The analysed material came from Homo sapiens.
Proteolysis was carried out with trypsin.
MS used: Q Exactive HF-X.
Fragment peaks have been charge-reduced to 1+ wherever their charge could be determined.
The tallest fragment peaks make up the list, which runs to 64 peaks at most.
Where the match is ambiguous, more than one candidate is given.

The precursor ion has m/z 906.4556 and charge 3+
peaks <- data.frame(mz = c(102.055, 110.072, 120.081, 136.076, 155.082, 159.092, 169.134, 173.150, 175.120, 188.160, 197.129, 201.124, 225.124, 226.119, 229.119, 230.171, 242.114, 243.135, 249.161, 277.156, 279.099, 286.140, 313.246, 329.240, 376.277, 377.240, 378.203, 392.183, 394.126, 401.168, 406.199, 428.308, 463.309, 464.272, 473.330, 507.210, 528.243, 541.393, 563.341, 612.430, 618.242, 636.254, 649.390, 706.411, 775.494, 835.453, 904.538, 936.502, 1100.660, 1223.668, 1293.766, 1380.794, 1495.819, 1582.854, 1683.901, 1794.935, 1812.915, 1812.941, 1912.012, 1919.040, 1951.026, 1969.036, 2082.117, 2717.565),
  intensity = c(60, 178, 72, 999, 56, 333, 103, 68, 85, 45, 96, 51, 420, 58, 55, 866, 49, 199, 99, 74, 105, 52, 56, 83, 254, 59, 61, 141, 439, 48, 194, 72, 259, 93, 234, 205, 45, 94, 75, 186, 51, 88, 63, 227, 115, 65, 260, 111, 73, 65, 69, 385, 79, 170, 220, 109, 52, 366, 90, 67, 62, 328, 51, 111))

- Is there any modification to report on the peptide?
  Yes. Modification list: acetylation on the N-terminus, a TMT 6/10/11-plex tag on K14 and a TMT 6/10/11-plex tag on K20.

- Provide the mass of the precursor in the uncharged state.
  M = (m/z − 1.00728) × 3 = 2716.345 Da.

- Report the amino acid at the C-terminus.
  Lysine, i.e. K.

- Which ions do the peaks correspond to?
  y1 376.277; y2 463.309; y3 649.390; y4 706.411; y5 835.453; y6 936.502; y7 1293.766; y8 1380.794; y9 1495.819; y10 1582.854; y11 1683.901; y12 1812.941; y13 1912.012; y14 1969.036; y15 2082.117; b2 243.135; b3 406.199; b5 636.254; y12-H2O 1794.935; y14-H2O 1951.026; b2-H2O 225.124; b5-H2O 618.242; a1 102.055; a3 378.203; DL-CO internal 201.124; DL internal 229.119; LY-CO internal 249.161; LY internal 277.156; YD internal 279.099; DLG internal 286.140; LYD internal 392.183; YDD internal 394.126; DDLG internal 401.168; LYDD internal 507.210; immonium Y 136.076; immonium W 159.092; intact tag 230.171

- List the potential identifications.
  [+42.0106]-SLYDDLGVETSDSK[+229.1629]TEGWSK[+229.1629] (confidence 99%)

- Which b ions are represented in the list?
  b2, b3 and b5.

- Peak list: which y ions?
  y1, y2, y3, y4, y5, y6, y7, y8, y9, y10, y11, y12, y13, y14 and y15.